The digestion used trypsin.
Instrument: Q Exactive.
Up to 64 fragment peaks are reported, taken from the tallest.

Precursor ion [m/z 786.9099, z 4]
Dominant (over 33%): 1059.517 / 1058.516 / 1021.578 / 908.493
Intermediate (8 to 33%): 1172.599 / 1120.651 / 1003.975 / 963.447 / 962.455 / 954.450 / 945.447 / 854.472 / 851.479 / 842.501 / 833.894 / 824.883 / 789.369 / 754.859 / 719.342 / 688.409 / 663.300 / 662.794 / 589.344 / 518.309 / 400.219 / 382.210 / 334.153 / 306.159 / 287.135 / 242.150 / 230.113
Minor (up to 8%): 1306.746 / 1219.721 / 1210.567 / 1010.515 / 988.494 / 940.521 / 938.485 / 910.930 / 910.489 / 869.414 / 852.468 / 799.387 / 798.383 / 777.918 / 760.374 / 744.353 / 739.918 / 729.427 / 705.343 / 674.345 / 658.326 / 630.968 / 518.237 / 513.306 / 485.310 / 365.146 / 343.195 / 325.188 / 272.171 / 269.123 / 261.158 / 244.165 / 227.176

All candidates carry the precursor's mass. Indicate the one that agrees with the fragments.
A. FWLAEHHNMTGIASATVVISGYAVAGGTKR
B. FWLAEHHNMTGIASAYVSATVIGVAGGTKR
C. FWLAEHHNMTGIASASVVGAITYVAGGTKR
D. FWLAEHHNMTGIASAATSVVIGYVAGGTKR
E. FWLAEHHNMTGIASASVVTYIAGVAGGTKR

Option D. b and y ions with a match: 12 for A, 12 for B, 13 for C, 20 for D and 12 for E.

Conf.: confident, 99%
Annotated peaks: 230.113 = int ASA | 242.150 = int GIA | 287.135 = int AGGT | 306.159 = a2 | 334.153 = b2 | 343.195 = int TGIA | 518.237 = b8(2+) | 518.309 = y5 | 589.344 = y6 | 662.794 = b11(2+) | 663.300 = b11(2+) iso1 | 688.409 = y7 | 719.342 = b12(2+) | 739.918 = y15(2+) | 754.859 = b13(2+) | 789.369 = b14-H2O(2+) | 798.383 = b14(2+) | 824.883 = b15-H2O(2+) | 833.894 = b15(2+) | 851.479 = y8 | 854.472 = y18(2+) | 869.414 = b16(2+) | 908.493 = y9 | 910.930 = b17-H2O(2+) | 954.450 = b18-H2O(2+) | 963.447 = b18(2+) | 1003.975 = b19-H2O(2+) | 1021.578 = y10 | 1120.651 = y11 | 1172.599 = y24-NH3(2+) | 1219.721 = y12 | 1306.746 = y13